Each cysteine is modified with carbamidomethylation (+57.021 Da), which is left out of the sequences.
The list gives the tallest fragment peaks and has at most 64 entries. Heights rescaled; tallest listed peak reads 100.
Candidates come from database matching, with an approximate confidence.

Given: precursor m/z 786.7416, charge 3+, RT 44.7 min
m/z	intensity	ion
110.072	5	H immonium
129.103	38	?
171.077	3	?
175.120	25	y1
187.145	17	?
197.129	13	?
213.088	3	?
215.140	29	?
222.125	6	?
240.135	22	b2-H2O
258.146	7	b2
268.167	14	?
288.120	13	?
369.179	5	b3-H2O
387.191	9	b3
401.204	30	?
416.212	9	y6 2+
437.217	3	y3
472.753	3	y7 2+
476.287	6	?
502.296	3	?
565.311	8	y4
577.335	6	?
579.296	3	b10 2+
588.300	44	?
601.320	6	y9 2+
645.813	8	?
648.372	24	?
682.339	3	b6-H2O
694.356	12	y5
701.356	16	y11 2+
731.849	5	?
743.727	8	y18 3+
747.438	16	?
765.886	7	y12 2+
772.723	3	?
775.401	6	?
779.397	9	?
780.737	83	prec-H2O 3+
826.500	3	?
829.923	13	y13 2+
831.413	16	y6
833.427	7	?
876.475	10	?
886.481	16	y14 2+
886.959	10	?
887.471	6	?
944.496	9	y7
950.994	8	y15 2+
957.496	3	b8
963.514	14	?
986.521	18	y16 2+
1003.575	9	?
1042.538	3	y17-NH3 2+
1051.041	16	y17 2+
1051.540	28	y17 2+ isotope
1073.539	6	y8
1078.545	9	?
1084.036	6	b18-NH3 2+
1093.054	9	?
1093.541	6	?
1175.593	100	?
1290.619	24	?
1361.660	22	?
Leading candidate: EKEAELKEAEKELHEKFDR (very strong, 99%)
PTMs: none; Molecular formula: C102H164N28O36; Share of listed intensity explained: 42%; Bond coverage: 16 of 18; Taxon: Homo sapiens; Measured neutral mass: 2357.203 Da; Residues the ladder does not order: A9-E10, F17-D18

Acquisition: Species of origin: Homo sapiens. Sample conditions: extract: whole proteome; method: triplex SILAC (light/medium/heavy), basic reversed-phase fractionation, Q Exactive; silac mix: light DMSO, medium lenalidomide 1 uM, heavy lenalidomide 10 uM; fraction: 13. The peptides come from proteins digested with trypsin. Peptides were fragmented with HCD.